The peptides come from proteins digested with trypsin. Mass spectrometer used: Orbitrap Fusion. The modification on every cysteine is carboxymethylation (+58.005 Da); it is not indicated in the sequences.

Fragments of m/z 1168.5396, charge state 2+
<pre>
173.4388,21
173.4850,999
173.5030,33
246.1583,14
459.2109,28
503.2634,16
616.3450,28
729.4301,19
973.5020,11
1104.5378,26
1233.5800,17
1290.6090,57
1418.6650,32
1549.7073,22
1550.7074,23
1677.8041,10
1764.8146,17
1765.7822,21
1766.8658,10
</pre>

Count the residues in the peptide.
20 residues long.

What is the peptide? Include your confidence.
LETDISQMQGEMEDILQEAR, probability 99%

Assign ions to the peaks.
y11	1290.61
y12	1418.67
b4	459.21
y5	616.35
y9	1104.54
y13+i	1550.71
y13	1549.71
y6	729.43
y15	1764.81
y10	1233.58
y4	503.26
y2	246.16
y8	973.50

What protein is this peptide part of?
Myosin-2 (MYH2, Q9TV63), residues 1734 to 1753; it is shared, with other genes numbering 2.

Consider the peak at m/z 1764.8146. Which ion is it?
The peak at m/z 1764.8146 is y15: the last 15 residues (SQMQGEMEDILQEAR), charge 1+.

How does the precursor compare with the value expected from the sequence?
Referenced to the computed m/z of 1168.5409, the error is -1.1 ppm.

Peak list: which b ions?
b4.